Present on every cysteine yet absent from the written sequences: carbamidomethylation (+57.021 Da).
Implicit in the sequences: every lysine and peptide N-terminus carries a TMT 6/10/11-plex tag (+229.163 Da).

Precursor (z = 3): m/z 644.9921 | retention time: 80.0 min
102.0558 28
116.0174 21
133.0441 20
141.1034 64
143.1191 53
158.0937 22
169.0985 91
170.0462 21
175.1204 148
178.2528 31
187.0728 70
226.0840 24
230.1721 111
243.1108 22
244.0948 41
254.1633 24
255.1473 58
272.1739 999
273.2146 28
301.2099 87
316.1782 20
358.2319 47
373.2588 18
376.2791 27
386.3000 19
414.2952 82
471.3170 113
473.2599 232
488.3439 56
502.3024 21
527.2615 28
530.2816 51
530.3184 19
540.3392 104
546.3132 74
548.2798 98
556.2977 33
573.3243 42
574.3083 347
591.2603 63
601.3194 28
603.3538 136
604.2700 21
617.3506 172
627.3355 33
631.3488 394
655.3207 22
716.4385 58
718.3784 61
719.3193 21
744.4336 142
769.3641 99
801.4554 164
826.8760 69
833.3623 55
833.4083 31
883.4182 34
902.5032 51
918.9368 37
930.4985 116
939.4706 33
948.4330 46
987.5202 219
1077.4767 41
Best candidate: ALGCLGEGINQGM(ox)DPR [99%]
PTMs: oxidation on M13
Share of listed intensity explained: 63%
Source protein: DNA-directed DNA polymerase (Dhaf_0050, B8FY14)
Location: 263-278
Organism: Desulfitobacterium hafniense
Residues the ladder does not order: G12-D14
Peak assignments:
mz,ion
102.0558,Imm-E
133.0441,Imm-C(cam)
158.0937,y1-NH3
175.1204,y1
187.0728,internal GE
226.0840,internal GEG-H2O
230.1721,tag ion
243.1108,internal NQ
244.0948,internal GEG
254.1633,y2-H2O
255.1473,y2-NH3
272.1739,y2
273.2146,a1
301.2099,b1
386.3000,a2
414.2952,b2
471.3170,b3
527.2615,y5-CH4SO
591.2603,y5
603.3538,a4
631.3488,b4
655.3207,y6-CH4SO
716.4385,a5
719.3193,y6
744.4336,b5
769.3641,y7-CH4SO
801.4554,b6
833.3623,y7
902.5032,a7
930.4985,b7
939.4706,y9-CH4SO
987.5202,b8

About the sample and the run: The sample was prepared from Desulfitobacterium hafniense DCB-2. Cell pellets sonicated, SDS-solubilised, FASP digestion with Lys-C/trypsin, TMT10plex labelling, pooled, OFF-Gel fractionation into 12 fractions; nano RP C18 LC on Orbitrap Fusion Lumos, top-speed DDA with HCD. Sample details: strain: DCB-2; material: cells; extract: OFF-Gel peptide fraction; fraction: 01. Proteins were digested with trypsin. Note that the data were acquired on Orbitrap Fusion Lumos with HCD fragmentation.